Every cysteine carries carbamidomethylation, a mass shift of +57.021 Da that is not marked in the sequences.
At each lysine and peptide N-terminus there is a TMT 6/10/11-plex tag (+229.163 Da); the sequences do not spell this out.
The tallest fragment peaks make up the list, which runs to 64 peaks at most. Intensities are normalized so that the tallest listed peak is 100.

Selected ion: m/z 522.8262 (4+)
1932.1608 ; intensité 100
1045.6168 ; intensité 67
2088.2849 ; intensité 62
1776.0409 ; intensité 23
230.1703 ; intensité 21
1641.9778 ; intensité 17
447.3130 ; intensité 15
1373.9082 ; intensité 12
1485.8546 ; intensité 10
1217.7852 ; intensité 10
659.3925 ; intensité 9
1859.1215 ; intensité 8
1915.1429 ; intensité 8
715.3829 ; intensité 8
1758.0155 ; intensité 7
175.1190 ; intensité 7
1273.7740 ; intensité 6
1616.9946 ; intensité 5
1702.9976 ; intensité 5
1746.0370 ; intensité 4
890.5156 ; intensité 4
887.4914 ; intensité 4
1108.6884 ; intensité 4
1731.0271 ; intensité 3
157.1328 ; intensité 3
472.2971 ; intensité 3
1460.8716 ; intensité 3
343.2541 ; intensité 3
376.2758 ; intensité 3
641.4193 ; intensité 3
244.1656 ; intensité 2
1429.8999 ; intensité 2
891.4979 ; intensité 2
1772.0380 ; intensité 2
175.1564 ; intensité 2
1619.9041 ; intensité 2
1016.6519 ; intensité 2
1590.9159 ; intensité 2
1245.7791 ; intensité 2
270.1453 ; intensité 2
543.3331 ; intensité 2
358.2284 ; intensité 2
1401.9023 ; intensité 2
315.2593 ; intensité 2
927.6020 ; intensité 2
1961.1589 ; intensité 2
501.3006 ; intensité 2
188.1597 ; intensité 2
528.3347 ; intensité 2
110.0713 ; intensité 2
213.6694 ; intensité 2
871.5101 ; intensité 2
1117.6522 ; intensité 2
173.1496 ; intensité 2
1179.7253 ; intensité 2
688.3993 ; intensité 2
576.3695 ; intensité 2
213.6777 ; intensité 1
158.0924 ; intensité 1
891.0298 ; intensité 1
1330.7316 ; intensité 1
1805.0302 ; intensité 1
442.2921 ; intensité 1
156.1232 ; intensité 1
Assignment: LEAGDKKPDAK [confident, 99%]
Modifications: only the fixed ones; Matched intensity: 35%; Cleavages seen: 8 of 10; Neutral mass: 2087.276 Da
Peak annotations:
376.2758: y1
447.3130: y2
659.3925: y4
1016.6519: y5
1373.9082: y6
1616.9946: y9
1746.0370: y10
343.2541: b1
472.2971: b2
543.3331: b3
715.3829: b5
1429.8999: b7
1641.9778: b9
315.2593: a1
1401.9023: a7
2088.2849: p
230.1703: whole tag

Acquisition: Sample organism: Homo sapiens. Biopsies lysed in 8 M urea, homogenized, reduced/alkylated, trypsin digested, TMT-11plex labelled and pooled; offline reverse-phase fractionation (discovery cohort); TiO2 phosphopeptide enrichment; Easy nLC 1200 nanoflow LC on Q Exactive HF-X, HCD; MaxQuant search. The sample: material: esophageal biopsy; multiplexed: Barrett's esophagus, paired adjacent normal and non-Barrett's control biopsies. Enzyme used for proteolysis: trypsin. These spectra were measured on Q Exactive HF-X. Peaks come from MaxQuant's processed lists, in which most multiply charged fragments are given as 1+.